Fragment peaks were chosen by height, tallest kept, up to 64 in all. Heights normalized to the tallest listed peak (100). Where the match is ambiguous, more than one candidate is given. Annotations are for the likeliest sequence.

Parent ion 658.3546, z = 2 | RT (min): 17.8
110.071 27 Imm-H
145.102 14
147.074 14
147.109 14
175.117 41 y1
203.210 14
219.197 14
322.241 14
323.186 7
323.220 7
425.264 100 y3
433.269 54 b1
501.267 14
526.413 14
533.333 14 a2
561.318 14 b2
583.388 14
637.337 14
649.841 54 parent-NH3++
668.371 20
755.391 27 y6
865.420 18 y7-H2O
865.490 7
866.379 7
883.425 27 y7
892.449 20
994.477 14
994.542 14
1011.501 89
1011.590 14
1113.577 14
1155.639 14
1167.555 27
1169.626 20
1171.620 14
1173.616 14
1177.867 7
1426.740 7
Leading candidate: (itraq8)-QQSNEHLR
Confidence: very likely, 85%
Runners-up: anything else (long shot, 15%)
Mods: an iTRAQ 8-plex tag on the N-terminus
Stretches of unproven order: S3-E5, H6-L7

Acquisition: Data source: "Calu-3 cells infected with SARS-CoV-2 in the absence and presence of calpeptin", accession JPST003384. Sampled organism(s): Homo sapiens. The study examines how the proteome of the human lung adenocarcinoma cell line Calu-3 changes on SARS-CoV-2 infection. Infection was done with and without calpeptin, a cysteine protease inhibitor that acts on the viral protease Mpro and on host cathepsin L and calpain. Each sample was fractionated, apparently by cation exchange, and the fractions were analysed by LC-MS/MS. Experimental condition: strain: Calu-3; material: cells. Protease for the digest: trypsin. Acquisition instrument: TripleTOF 5600.